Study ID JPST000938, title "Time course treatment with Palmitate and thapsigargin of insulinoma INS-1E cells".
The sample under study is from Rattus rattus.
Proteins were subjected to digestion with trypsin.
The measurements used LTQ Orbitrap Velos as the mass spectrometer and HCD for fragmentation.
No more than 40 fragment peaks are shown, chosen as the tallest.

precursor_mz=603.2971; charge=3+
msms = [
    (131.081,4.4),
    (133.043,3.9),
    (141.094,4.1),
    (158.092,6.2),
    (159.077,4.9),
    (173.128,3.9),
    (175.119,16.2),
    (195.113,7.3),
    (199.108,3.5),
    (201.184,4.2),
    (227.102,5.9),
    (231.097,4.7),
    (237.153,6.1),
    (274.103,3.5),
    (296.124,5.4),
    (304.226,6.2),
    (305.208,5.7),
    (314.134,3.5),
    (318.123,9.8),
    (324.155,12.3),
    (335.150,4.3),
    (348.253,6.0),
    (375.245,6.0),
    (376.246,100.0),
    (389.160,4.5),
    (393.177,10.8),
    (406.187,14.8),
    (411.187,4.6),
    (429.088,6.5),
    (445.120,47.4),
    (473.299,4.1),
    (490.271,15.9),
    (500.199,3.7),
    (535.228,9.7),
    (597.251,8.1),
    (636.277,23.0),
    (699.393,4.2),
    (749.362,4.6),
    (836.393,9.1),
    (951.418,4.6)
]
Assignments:
175.12 → y1
335.15 → y2
406.19 → y3
535.23 → y4
636.28 → y5
749.36 → y6
836.39 → y7
951.42 → y8
376.25 → b1
473.30 → b2
699.39 → b4
158.09 → y1-NH3
318.12 → y2-NH3
389.16 → y3-NH3
348.25 → a1
131.08 → internal SA-CO
159.08 → internal SA
195.11 → internal PP
199.11 → internal PE-CO
227.10 → internal PE
231.10 → internal TE
274.10 → internal SAD
296.12 → internal PES-H2O
314.13 → internal PES
324.16 → internal PPE
411.19 → internal PPES
500.20 → internal PESAD
597.25 → internal PPESAD
133.04 → immonium C(cam)
305.21 → intact tag
Top hit: [iTRAQ8plex]-APPESADSLTEAC[Carbamidomethyl]R
Confidence: high, 99%
Mods: an iTRAQ 8-plex tag on the N-terminus and carbamidomethylation on C13 | Monoisotopic mass: 1806.8725 Da | Mass error: -1.7 ppm | Intensity explained: 73% | Backbone bonds with an ion: 11 of 13 | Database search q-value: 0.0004 | From protein: Huntingtin interacting protein 1 (Hip1, A0ABK0LGQ7)